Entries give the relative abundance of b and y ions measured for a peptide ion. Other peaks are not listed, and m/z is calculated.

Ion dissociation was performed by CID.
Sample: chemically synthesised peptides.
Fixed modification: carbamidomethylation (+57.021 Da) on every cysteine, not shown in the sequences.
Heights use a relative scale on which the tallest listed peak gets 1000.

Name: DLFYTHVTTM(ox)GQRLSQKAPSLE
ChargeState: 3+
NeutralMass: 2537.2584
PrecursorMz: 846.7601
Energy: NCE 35
ions:
  261.145: 42  # y2
  348.177: 33  # y3
  376.187: 165  # b3
  389.182: 41  # b6(2+)
  430.230: 46  # y8(2+)
  445.229: 522  # y4
  489.240: 29  # b8(2+)
  516.266: 207  # y5
  539.250: 68  # b4
  564.822: 27  # y10(2+)
  613.282: 93  # b10(2+)
  640.298: 89  # b5
  644.361: 155  # y6
  657.362: 154  # y12(2+)
  705.822: 85  # b12(2+)
  730.880: 104  # y13(2+)
  772.420: 186  # y7
  777.357: 227  # b6
  781.404: 232  # y14(2+)
  783.872: 161  # b13(2+)
  831.928: 503  # y15(2+)
  840.414: 8  # b14(2+)
  859.452: 101  # y8
  876.425: 323  # b7
  881.462: 558  # y16(2+)
  883.930: 80  # b15(2+)
  947.959: 311  # b16(2+)
  949.991: 902  # y17(2+)
  972.536: 60  # y9
  977.473: 105  # b8
  1000.515: 1000  # y18(2+)
  1012.007: 481  # b17(2+)
  1047.526: 378  # b18(2+)
  1078.520: 44  # b9
  1082.047: 648  # y19(2+)
  1096.052: 33  # b19(2+)
  1128.637: 74  # y10
  1139.568: 122  # b20(2+)
  1155.581: 299  # y20(2+)
  1225.556: 12  # b10
  1256.696: 11  # y11
  1282.577: 11  # b11
  1313.717: 19  # y12
  1410.636: 31  # b12
  1460.753: 10  # y13
  1662.848: 9  # y15
  1679.821: 15  # b14
  1898.975: 3  # y17

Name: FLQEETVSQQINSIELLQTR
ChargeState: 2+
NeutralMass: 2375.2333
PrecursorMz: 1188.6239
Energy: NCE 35
ions:
  389.218: 25  # b3
  404.225: 173  # y3
  517.309: 244  # y4
  518.261: 38  # b4
  630.393: 299  # y5
  647.304: 37  # b5
  721.902: 1  # y12(2+)
  748.351: 124  # b6
  759.436: 652  # y6
  765.418: 5  # y13(2+)
  847.420: 232  # b7
  865.476: 15  # y15(2+)
  872.520: 177  # y7
  929.997: 63  # y16(2+)
  934.452: 68  # b8
  959.552: 384  # y8
  994.518: 21  # y17(2+)
  1058.548: 56  # y18(2+)
  1062.510: 106  # b9
  1073.595: 760  # y9
  1115.090: 34  # y19(2+)
  1190.569: 7  # b10
  1303.653: 304  # b11
  1314.738: 440  # y11
  1417.696: 127  # b12
  1442.796: 267  # y12
  1504.728: 58  # b13
  1529.828: 1000  # y13
  1617.812: 169  # b14
  1628.897: 151  # y14
  1729.944: 177  # y15
  1746.854: 126  # b15
  1858.987: 39  # y16
  1859.938: 140  # b16
  1973.023: 240  # b17
  1988.029: 43  # y17

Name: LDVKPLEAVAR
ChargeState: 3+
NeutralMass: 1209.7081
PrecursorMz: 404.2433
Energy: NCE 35
ions:
  173.116: 18  # y3(2+)
  175.119: 23  # y1
  208.634: 48  # y4(2+)
  229.118: 203  # b2
  246.156: 140  # y2
  273.156: 10  # y5(2+)
  277.171: 3  # b5(2+)
  328.187: 30  # b3
  333.713: 37  # b6(2+)
  345.224: 127  # y3
  378.224: 25  # y7(2+)
  398.234: 357  # b7(2+)
  416.262: 208  # y4
  433.753: 88  # b8(2+)
  442.272: 84  # y8(2+)
  456.282: 8  # b4
  483.287: 81  # b9(2+)
  491.806: 1000  # y9(2+)
  518.805: 36  # b10(2+)
  545.304: 43  # y5
  549.319: 612  # y10(2+)
  553.334: 5  # b5
  658.388: 4  # y6
  666.419: 34  # b6
  755.441: 59  # y7
  795.461: 44  # b7
  866.498: 39  # b8
  883.536: 2  # y8
  965.567: 2  # b9

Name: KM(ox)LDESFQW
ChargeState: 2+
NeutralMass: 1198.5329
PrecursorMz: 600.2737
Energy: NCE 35
ions:
  205.097: 259  # y1
  276.138: 55  # b2
  317.149: 16  # b5(2+)
  333.156: 138  # y2
  360.665: 5  # b6(2+)
  389.222: 51  # b3
  434.199: 41  # b7(2+)
  480.224: 81  # y3
  498.229: 156  # b8(2+)
  504.249: 70  # b4
  567.256: 86  # y4
  633.291: 169  # b5
  696.299: 32  # y5
  720.323: 137  # b6
  811.326: 43  # y6
  867.392: 383  # b7
  924.410: 25  # y7
  995.450: 1000  # b8
  1071.445: 3  # y8

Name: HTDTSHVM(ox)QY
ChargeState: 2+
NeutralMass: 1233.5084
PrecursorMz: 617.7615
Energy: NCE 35
ions:
  239.114: 85  # b2
  271.614: 8  # b5(2+)
  310.140: 237  # y2
  354.141: 88  # b3
  389.678: 50  # b7(2+)
  390.671: 35  # y6(2+)
  457.175: 366  # y3
  463.195: 253  # b8(2+)
  527.225: 1000  # b9(2+)
  556.244: 217  # y4
  679.279: 157  # b6
  693.302: 17  # y5
  778.348: 289  # b7
  780.334: 106  # y6
  881.382: 135  # y7
  925.383: 353  # b8
  996.409: 92  # y8
  1097.457: 202  # y9

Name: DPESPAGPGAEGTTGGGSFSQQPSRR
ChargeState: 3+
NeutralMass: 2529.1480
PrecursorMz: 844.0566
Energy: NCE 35
ions:
  258.156: 1  # y4(2+)
  322.185: 1  # y5(2+)
  331.220: 1  # y2
  342.130: 29  # b3
  386.215: 1  # y6(2+)
  418.252: 1  # y3
  429.162: 79  # b4
  503.265: 2  # y8(2+)
  515.305: 1  # y4
  526.214: 4  # b5
  546.781: 2  # y9(2+)
  575.292: 2  # y10(2+)
  597.251: 29  # b6
  603.802: 3  # y11(2+)
  632.313: 8  # y12(2+)
  643.363: 1  # y5
  654.273: 40  # b7
  682.837: 4  # y13(2+)
  733.361: 5  # y14(2+)
  751.326: 6  # b8
  761.871: 33  # y15(2+)
  771.422: 3  # y6
  808.347: 10  # b9
  826.393: 55  # y16(2+)
  858.454: 1  # y7
  861.911: 14  # y17(2+)
  879.384: 6  # b10
  890.422: 14  # y18(2+)
  938.948: 194  # y19(2+)
  967.459: 174  # y20(2+)
  1002.978: 73  # y21(2+)
  1008.427: 9  # b11
  1051.504: 1000  # y22(2+)
  1065.448: 7  # b12
  1092.554: 1  # y9
  1095.020: 221  # y23(2+)
  1159.541: 52  # y24(2+)
  1166.496: 1  # b13
  1178.525: 3  # b25(2+)
  1324.565: 1  # b15
  1364.667: 1  # y13
  1381.587: 1  # b16
  1438.608: 1  # b17
  1522.736: 1  # y15
  1525.640: 1  # b18

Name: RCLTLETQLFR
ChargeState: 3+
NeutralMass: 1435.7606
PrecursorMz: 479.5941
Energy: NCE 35
ions:
  159.073: 7  # b2(2+)
  175.119: 106  # y1
  218.139: 5  # y3(2+)
  266.139: 38  # b4(2+)
  282.169: 53  # y4(2+)
  317.139: 15  # b2
  322.187: 607  # y2
  332.692: 386  # y5(2+)
  387.202: 349  # b6(2+)
  397.214: 123  # y6(2+)
  430.223: 72  # b3
  435.271: 443  # y3
  437.726: 333  # b7(2+)
  453.756: 62  # y7(2+)
  501.755: 451  # b8(2+)
  504.280: 20  # y8(2+)
  531.271: 134  # b4
  558.298: 1000  # b9(2+)
  563.330: 267  # y4
  631.832: 298  # b10(2+)
  640.837: 18  # y10(2+)
  644.355: 186  # b5
  664.378: 311  # y5
  773.397: 245  # b6
  793.420: 89  # y6
  874.445: 25  # b7
  906.504: 16  # y7
  1002.504: 9  # b8
  1007.552: 1  # y8

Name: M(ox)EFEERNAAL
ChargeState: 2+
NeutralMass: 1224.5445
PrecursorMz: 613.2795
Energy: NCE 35
ions:
  203.139: 36  # y2
  272.664: 1  # y5(2+)
  274.176: 6  # y3
  277.085: 60  # b2
  337.185: 1  # y6(2+)
  388.219: 10  # y4
  419.674: 3  # b6(2+)
  424.154: 75  # b3
  475.241: 9  # y8(2+)
  476.695: 50  # b7(2+)
  512.214: 567  # b8(2+)
  544.320: 50  # y5
  547.732: 1000  # b9(2+)
  553.196: 43  # b4
  673.363: 64  # y6
  682.239: 24  # b5
  802.405: 98  # y7
  838.340: 29  # b6
  949.474: 116  # y8
  952.383: 25  # b7
  1023.420: 115  # b8
  1078.516: 8  # y9
  1094.457: 41  # b9

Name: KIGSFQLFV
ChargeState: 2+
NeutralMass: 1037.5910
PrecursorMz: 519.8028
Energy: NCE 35
ions:
  242.186: 46  # b2
  265.155: 537  # y2
  299.208: 22  # b3
  331.187: 7  # b6(2+)
  378.239: 110  # y3
  386.240: 80  # b4
  387.729: 96  # b7(2+)
  461.263: 657  # b8(2+)
  506.297: 68  # y4
  533.308: 251  # b5
  653.366: 54  # y5
  661.367: 247  # b6
  740.398: 17  # y6
  774.451: 1000  # b7
  797.419: 76  # y7
  910.503: 5  # y8
  921.519: 698  # b8

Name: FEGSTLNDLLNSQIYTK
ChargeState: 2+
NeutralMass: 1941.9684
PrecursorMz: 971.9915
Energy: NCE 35
ions:
  277.118: 14  # b2
  334.140: 46  # b3
  411.224: 430  # y3
  421.172: 28  # b4
  522.219: 26  # b5
  524.308: 235  # y4
  540.308: 8  # y9(2+)
  635.304: 120  # b6
  652.366: 149  # y5
  711.385: 17  # y12(2+)
  739.398: 454  # y6
  749.346: 60  # b7
  761.909: 14  # y13(2+)
  805.425: 20  # y14(2+)
  853.441: 1000  # y7
  864.373: 145  # b8
  898.457: 53  # y16(2+)
  966.525: 28  # y8
  977.457: 17  # b9
  1079.609: 397  # y9
  1090.542: 115  # b10
  1194.636: 426  # y10
  1204.584: 94  # b11
  1291.616: 124  # b12
  1308.679: 812  # y11
  1419.675: 66  # b13
  1421.763: 256  # y12
  1522.811: 133  # y13
  1532.759: 148  # b14
  1609.843: 25  # y14
  1666.865: 56  # y15
  1695.822: 52  # b15
  1796.870: 21  # b16

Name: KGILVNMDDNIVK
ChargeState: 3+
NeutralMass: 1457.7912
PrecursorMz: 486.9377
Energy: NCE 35
ions:
  147.113: 116  # y1
  180.136: 1  # y3(2+)
  186.124: 6  # b2
  206.650: 2  # b4(2+)
  237.158: 4  # y4(2+)
  246.181: 147  # y2
  256.184: 57  # b5(2+)
  294.671: 17  # y5(2+)
  299.208: 60  # b3
  313.205: 152  # b6(2+)
  352.185: 76  # y6(2+)
  359.265: 28  # y3
  378.725: 178  # b7(2+)
  412.292: 338  # b4
  417.705: 253  # y7(2+)
  436.239: 253  # b8(2+)
  473.308: 63  # y4
  474.726: 669  # y8(2+)
  493.752: 5  # b9(2+)
  511.360: 618  # b5
  524.261: 47  # y9(2+)
  550.774: 70  # b10(2+)
  580.803: 39  # y10(2+)
  588.335: 442  # y5
  607.316: 351  # b11(2+)
  625.403: 788  # b6
  637.345: 6  # y11(2+)
  656.850: 634  # b12(2+)
  665.855: 24  # y12(2+)
  703.362: 1000  # y6
  756.444: 79  # b7
  834.403: 273  # y7
  871.471: 2  # b8
  948.445: 40  # y8
  986.498: 2  # b9
  1047.514: 1  # y9
  1100.541: 9  # b10
  1213.625: 15  # b11

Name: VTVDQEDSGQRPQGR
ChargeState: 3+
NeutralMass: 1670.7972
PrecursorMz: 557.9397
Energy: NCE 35
ions:
  175.119: 1  # y1
  201.123: 61  # b2
  229.130: 1  # y4(2+)
  232.140: 1  # y2
  300.192: 3  # b3
  307.180: 6  # y5(2+)
  360.199: 1  # y3
  371.209: 3  # y6(2+)
  399.720: 15  # y7(2+)
  415.219: 22  # b4
  443.236: 111  # y8(2+)
  457.252: 12  # y4
  500.750: 46  # y9(2+)
  543.277: 21  # b5
  565.271: 45  # y10(2+)
  608.284: 4  # b11(2+)
  629.300: 100  # y11(2+)
  656.810: 1  # b12(2+)
  672.320: 6  # b6
  686.814: 510  # y12(2+)
  720.839: 1  # b13(2+)
  736.348: 1000  # y13(2+)
  741.411: 1  # y6
  749.350: 1  # b14(2+)
  786.872: 208  # y14(2+)
  787.347: 208  # b7
  798.433: 1  # y7
  874.379: 1  # b8
  885.465: 3  # y8
  931.400: 1  # b9
  1059.459: 1  # b10
  1215.560: 1  # b11

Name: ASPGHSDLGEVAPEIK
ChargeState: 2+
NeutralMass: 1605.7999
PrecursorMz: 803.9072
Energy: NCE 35
ions:
  256.129: 1  # b3
  260.197: 30  # y2
  313.151: 2  # b4
  383.180: 4  # b8(2+)
  389.239: 6  # y3
  411.691: 4  # b9(2+)
  450.210: 23  # b5
  476.212: 8  # b10(2+)
  478.277: 1  # y9(2+)
  486.292: 158  # y4
  525.746: 2  # b11(2+)
  537.242: 9  # b6
  557.329: 76  # y5
  561.265: 7  # b12(2+)
  579.306: 3  # y11(2+)
  609.791: 1  # b13(2+)
  647.836: 81  # y12(2+)
  652.269: 22  # b7
  656.398: 44  # y6
  674.312: 10  # b14(2+)
  676.346: 11  # y13(2+)
  724.873: 1000  # y14(2+)
  730.854: 13  # b15(2+)
  765.353: 25  # b8
  768.389: 38  # y15(2+)
  822.374: 5  # b9
  842.462: 68  # y8
  951.417: 23  # b10
  955.546: 71  # y9
  1050.485: 54  # b11
  1070.573: 55  # y10
  1121.522: 131  # b12
  1157.605: 106  # y11
  1218.575: 1  # b13
  1294.664: 12  # y12
  1347.618: 28  # b14
  1351.685: 24  # y13
  1448.738: 6  # y14
  1460.702: 14  # b15

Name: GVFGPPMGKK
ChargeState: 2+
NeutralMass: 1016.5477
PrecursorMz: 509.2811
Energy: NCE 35
ions:
  147.113: 6  # y1
  157.097: 14  # b2
  275.208: 3  # y2
  280.665: 2  # y5(2+)
  304.166: 29  # b3
  329.191: 55  # y6(2+)
  332.229: 18  # y3
  357.702: 31  # y7(2+)
  361.187: 50  # b4
  431.236: 1000  # y8(2+)
  436.228: 9  # b9(2+)
  458.240: 33  # b5
  463.270: 10  # y4
  480.770: 43  # y9(2+)
  555.293: 3  # b6
  560.323: 27  # y5
  657.375: 251  # y6
  686.333: 26  # b7
  714.397: 285  # y7
  743.354: 20  # b8
  861.465: 163  # y8
  871.449: 46  # b9
  960.534: 1  # y9